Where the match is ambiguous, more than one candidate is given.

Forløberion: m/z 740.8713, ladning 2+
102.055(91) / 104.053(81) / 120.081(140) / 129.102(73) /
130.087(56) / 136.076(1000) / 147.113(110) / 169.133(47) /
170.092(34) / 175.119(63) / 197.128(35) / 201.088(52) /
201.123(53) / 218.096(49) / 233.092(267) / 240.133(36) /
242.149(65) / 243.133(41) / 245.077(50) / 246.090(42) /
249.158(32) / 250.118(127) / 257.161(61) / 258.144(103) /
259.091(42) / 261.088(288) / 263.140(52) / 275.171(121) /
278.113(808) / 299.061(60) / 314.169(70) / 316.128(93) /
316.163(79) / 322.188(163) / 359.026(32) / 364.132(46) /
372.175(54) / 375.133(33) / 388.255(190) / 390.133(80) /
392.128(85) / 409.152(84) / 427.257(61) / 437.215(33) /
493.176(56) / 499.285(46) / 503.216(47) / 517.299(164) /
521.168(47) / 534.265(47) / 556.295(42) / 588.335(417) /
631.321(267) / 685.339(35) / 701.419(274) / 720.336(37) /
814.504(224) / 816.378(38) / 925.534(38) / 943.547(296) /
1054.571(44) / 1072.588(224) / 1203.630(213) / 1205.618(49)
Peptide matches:
1. YNMEELIAELQK - 0.99
Elemental formula: C65H105N15O22S
Calculated monoisotopic mass: 1479.7279 Da
Mass error: +0.1 ppm
Matched intensity: 76%
Bond coverage: 10 of 11
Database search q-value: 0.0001
From protein: Uncharacterized protein (GL50803_0010167, A8B3P4)
Protein's organism: Giardia intestinalis
Precursor neutral mass: 1479.728 Da
Order taken from the database: Y1-N2
Assignments:
102.055(91) imm E / 104.053(81) imm M / 120.081(140) ? / 129.102(73) y1-H2O /
130.087(56) y1-NH3 / 136.076(1000) imm Y / 147.113(110) y1 / 169.133(47) ? /
170.092(34) ? / 175.119(63) ? / 197.128(35) ? / 201.088(52) int(AE) /
201.123(53) ? / 218.096(49) int(NM-CO) / 233.092(267) ? / 240.133(36) ? /
242.149(65) int(LQ) / 243.133(41) int(EL) / 245.077(50) ? / 246.090(42) int(NM) /
249.158(32) ? / 250.118(127) a2 / 257.161(61) y2-H2O / 258.144(103) y2-NH3 /
259.091(42) int(EE) / 261.088(288) b2-NH3 / 263.140(52) ? / 275.171(121) y2 /
278.113(808) b2 / 299.061(60) ? / 314.169(70) int(IAE) / 316.128(93) ? /
316.163(79) ? / 322.188(163) ? / 359.026(32) ? / 364.132(46) ? /
372.175(54) int(EEL) / 375.133(33) int(NME) / 388.255(190) y3 / 390.133(80) int(MEE) /
392.128(85) b3-NH3 / 409.152(84) b3 / 427.257(61) int(ELIA) / 437.215(33) ? /
493.176(56) ? / 499.285(46) y4-H2O / 503.216(47) int(MEEL) / 517.299(164) y4 /
521.168(47) b4-NH3 / 534.265(47) ? / 556.295(42) ? / 588.335(417) y5 /
631.321(267) ? / 685.339(35) ? / 701.419(274) y6 / 720.336(37) ? /
814.504(224) y7 / 816.378(38) ? / 925.534(38) y8-H2O / 943.547(296) y8 /
1054.571(44) y9-H2O / 1072.588(224) y9 / 1203.630(213) y10 / 1205.618(49) ?

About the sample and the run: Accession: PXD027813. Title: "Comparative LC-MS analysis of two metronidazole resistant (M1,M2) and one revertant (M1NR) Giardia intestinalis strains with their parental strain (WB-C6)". Source species: Giardia lamblia ATCC 50803. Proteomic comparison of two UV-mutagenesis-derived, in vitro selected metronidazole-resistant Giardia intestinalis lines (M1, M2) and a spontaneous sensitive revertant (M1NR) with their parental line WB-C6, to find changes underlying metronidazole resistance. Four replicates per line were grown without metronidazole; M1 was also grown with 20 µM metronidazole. The sample: material: trophozoite cells; medium: TYI-S-33; strain: WB-C6; genotype: parental, metronidazole sensitive. Proteins were proteolysed with trypsin. The instrument in this experiment was Q Exactive Plus; ions were fragmented by HCD.